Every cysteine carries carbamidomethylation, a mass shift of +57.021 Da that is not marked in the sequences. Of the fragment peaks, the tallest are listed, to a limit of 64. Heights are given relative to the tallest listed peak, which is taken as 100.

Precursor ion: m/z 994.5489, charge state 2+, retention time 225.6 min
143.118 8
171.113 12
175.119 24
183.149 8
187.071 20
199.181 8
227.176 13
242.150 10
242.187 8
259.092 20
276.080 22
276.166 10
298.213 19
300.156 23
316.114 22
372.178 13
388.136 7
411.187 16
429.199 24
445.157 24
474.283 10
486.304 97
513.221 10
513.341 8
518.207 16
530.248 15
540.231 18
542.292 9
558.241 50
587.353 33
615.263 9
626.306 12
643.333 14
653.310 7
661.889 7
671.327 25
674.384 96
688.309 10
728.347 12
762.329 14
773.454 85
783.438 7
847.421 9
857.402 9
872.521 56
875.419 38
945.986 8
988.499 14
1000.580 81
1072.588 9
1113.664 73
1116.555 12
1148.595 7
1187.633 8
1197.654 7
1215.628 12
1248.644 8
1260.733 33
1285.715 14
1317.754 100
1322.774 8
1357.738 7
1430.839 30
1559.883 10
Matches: {"IGEEELGFLQVVSTPLTR": "highly likely, 90%"}
Mods: none
Chemical formula: C89H146N22O29
Share of listed intensity explained: 82%
Cleavages seen: 15 of 17
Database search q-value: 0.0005
Precursor neutral mass: 1987.083 Da
Assignments:
a2: 143.118
b2: 171.113
y1: 175.119
internal GE: 187.071
internal LQ: 242.150
internal EE: 259.092
y2: 276.166
b3: 300.156
internal GEE: 316.114
internal EEL: 372.178
internal EEE: 388.136
b4-H2O: 411.187
b4: 429.199
internal GEEE: 445.157
y4: 486.304
a5: 530.248
b5-H2O: 540.231
b5: 558.241
y5: 587.353
a6: 643.333
b6-H2O: 653.310
b6: 671.327
y6: 674.384
b7: 728.347
y7: 773.454
a8: 847.421
b8-H2O: 857.402
y8: 872.521
b8: 875.419
b9: 988.499
y9: 1000.580
y10: 1113.664
b10: 1116.555
a11: 1187.633
b11: 1215.628
y11: 1260.733
y12: 1317.754
y13: 1430.839
y14: 1559.883

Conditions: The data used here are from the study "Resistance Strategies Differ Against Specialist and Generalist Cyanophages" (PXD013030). Experimental condition: organism: Synechococcus; treatment: cyanophage infection. The proteins had been digested by trypsin. Instrument: Q Exactive; fragmentation: HCD.